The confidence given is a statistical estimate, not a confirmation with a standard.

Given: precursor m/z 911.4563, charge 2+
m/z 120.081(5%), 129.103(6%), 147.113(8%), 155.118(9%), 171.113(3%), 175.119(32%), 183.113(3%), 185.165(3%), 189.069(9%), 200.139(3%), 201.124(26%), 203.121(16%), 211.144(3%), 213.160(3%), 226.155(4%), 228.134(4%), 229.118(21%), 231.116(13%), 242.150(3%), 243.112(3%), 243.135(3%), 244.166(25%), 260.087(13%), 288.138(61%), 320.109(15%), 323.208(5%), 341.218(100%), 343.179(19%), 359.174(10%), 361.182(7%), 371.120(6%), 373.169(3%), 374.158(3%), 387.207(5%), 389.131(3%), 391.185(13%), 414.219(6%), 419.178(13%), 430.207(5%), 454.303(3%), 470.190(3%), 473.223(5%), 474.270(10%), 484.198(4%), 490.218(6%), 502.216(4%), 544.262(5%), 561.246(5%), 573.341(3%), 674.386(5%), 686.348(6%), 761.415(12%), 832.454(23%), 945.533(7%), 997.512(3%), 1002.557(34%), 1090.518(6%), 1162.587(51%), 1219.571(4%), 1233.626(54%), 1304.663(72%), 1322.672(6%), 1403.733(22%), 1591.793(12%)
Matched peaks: 175.12 is y1, 361.18 is y3, 474.27 is y4, 573.34 is y5, 674.39 is y6, 761.42 is y7, 832.45 is y8, 945.53 is y9, 1002.56 is y10, 1162.59 is y11, 1233.63 is y12, 1304.66 is y13, 1403.73 is y14, 1591.79 is y16, 231.12 is b2, 288.14 is b3, 419.18 is b4, 203.12 is a2, 391.19 is a4, 171.11 is int VA, 183.11 is int TV-H2O, 185.17 is int VL-CO, 189.07 is int MG, 201.12 is int TV, 213.16 is int VL, 242.15 is int VAA, 320.11 is int MGM, 359.17 is int GMVA
First choice: VMGMVAAC[Carbamidomethyl]GLASTVLADR - 99%
Calculated mass: 1820.8947 Da
Bonds covered: 15 of 17
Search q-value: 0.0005
Measured neutral mass: 1820.898 Da
Order not shown by the fragments: V1-M2, A16-D17

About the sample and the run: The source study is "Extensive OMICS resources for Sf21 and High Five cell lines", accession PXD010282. Species listed for the study: Spodoptera frugiperda and Trichoplusia ni. Experimental condition: strain: Sf21; material: cells; extract: tryptic peptides, high pH reversed-phase prefractionated; method: MaxQuant Andromeda peak list, HCD FTMS. Proteolysis: trypsin. Peaks come from MaxQuant's processed lists, in which most multiply charged fragments are given as 1+.